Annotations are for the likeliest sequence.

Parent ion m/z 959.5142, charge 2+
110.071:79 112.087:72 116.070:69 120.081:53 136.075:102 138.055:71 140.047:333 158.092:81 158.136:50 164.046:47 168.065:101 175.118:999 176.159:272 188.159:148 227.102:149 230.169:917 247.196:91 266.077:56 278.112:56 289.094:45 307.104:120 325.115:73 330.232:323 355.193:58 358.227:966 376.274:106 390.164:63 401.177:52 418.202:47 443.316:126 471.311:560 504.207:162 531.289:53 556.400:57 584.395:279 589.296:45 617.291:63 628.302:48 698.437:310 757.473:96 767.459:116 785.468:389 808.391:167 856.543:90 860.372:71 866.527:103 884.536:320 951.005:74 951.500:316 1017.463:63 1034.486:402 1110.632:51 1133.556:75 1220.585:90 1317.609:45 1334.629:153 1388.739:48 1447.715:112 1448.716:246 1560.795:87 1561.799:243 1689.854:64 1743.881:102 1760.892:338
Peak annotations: y1 at 175.118, y3 at 418.202, y4 at 531.289, y6 at 808.391, y8 at 1034.486, y9 at 1133.556, y10 at 1220.585, y11 at 1334.629, y12 at 1447.715, y13 at 1560.795, b1 at 358.227, b2 at 471.311, b3 at 584.395, b4 at 698.437, b5 at 785.468, b6 at 884.536, b8 at 1110.632, y1-NH3 at 158.092, y3-NH3 at 401.177, y5-NH3 at 628.302, y8-NH3 at 1017.463, y11-NH3 at 1317.609, b5-H2O at 767.459, b6-H2O at 866.527, a1 at 330.232, a2 at 443.316, a3 at 556.400, a5 at 757.473, a6 at 856.543, p-NH3++ at 951.005, int. PE at 227.102, int. YN at 278.112, int. PEY at 390.164, int. PEYN at 504.207, int. PEYNI at 617.291, imm(R-NH3) at 112.087, imm(Y) at 136.075, whole tag at 230.169
Best candidate: (+229.16)-QLLNSVPEYNIQDR
Confidence: secure, 99%
Other candidates: none in contention
Modifications: a TMT 6/10/11-plex tag on the N-terminus | Formula: C81[13C]4H137N22[15N]O27 | Theoretical neutral mass: 1917.0159 Da | Precursor error: -1.1 ppm | Explained intensity: 71% | Protein match: Uncharacterized protein (NEMVEDRAFT_v1g4093, A7T5M7) | Protein's organism: Nematostella vectensis | Measured neutral mass: 1917.014 Da | Order not fixed by the main ion series: P7-E8, Y9-N10, Q12-D13

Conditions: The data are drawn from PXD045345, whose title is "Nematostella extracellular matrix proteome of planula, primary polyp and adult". This sample is of Nematostella vectensis origin. The sample: material: decellularized mesoglea (extracellular matrix). Digest: trypsin. Instrument: Q Exactive.